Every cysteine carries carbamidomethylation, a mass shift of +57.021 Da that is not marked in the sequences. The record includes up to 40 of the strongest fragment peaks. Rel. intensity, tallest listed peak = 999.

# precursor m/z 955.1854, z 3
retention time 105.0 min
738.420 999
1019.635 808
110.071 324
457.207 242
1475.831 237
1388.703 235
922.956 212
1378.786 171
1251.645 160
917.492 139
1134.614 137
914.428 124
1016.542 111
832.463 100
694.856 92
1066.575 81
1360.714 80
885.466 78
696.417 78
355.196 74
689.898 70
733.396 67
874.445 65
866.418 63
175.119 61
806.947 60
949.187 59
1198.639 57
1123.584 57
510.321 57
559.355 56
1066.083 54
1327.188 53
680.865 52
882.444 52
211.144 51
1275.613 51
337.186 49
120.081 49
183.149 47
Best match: LPGSIQHVYGAQHPPFDPLLHGTLLR
How sure: 0.99
Other candidates: none in contention
Modifications: none | Molecular formula: C133H203N37O34 | Theoretical neutral mass: 2862.5293 Da | Explained intensity: 91% | From protein: TBC1 domain family member 22A (TBC1D22A, Q8WUA7) | Position in protein: 18-43 | Organism: Homo sapiens | Neutral mass: 2862.534 Da
Labelled peaks: 175.119 (y1), 559.355 (y5), 696.417 (y6), 1019.635 (y9), 510.321 (y9^2+), 1378.786 (y12), 689.898 (y12^2+), 1475.831 (y13), 738.420 (y13^2+), 806.947 (y14^2+), 1016.542 (y18^2+), 1066.083 (y19^2+), 1134.614 (y20^2+), 1198.639 (y21^2+), 1327.188 (y24^2+), 917.492 (y25^3+), 211.144 (b2), 355.196 (b4), 733.396 (b7), 832.463 (b8), 1123.584 (b11), 1251.645 (b12), 1388.703 (b13), 694.856 (b13^2+), 922.956 (b17^2+), 337.186 (b4-18), 183.149 (a2), 1360.714 (a13), 949.187 (p-18^3+), 457.207 (int(PPFD)), 110.071 (imm(H)), 120.081 (imm(F)), 1066.575 (y19^2+ isotope)

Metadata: Species: Homo sapiens. Sample details: material: cultured cells; method: SILAC triplex (light, medium, heavy), Q Exactive HCD DDA; mixed cell types: embryonic stem cells, embryonic stem cell-derived MSC, bone marrow-derived MSC; extract: cytosolic protein fraction; fraction: 9. Proteolysis was carried out with trypsin. For these spectra the fragmentation method was HCD.